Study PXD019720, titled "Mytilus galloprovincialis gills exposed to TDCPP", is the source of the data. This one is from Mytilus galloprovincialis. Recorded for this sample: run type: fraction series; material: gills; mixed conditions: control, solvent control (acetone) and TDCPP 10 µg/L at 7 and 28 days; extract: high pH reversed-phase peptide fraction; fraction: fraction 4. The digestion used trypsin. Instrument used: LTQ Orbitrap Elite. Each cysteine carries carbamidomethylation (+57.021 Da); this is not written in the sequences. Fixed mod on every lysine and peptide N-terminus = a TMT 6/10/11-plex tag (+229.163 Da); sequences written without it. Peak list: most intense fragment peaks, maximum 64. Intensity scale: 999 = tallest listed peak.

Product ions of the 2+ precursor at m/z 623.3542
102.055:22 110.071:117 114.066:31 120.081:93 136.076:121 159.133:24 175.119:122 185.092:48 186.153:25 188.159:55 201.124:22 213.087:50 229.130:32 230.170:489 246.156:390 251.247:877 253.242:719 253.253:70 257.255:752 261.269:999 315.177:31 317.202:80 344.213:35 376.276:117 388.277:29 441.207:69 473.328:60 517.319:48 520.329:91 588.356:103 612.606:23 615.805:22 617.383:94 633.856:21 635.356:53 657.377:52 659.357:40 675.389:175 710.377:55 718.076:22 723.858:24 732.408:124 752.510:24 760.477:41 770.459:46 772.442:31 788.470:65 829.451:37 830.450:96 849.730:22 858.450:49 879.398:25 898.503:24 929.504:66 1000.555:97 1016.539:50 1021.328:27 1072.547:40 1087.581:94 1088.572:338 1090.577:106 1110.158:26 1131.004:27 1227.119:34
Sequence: SVTASLPDAR (high)
Formula: C50[13C]4H93N14[15N]O18; Mass error: +0.9 ppm; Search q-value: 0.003; Order not fixed by the main ion series: V2-T3, P7-D8
Annotation: y1 175.119; y2-NH3 229.130; cleaved tag 230.170; y2 246.156; b1 317.202; a2 388.277; y4-NH3 441.207; b3 517.319; b4 588.356; b5-H2O 657.377; b5 675.389; a6 760.477; b6-H2O 770.459; b6 788.470; y9 929.504; b8 1000.555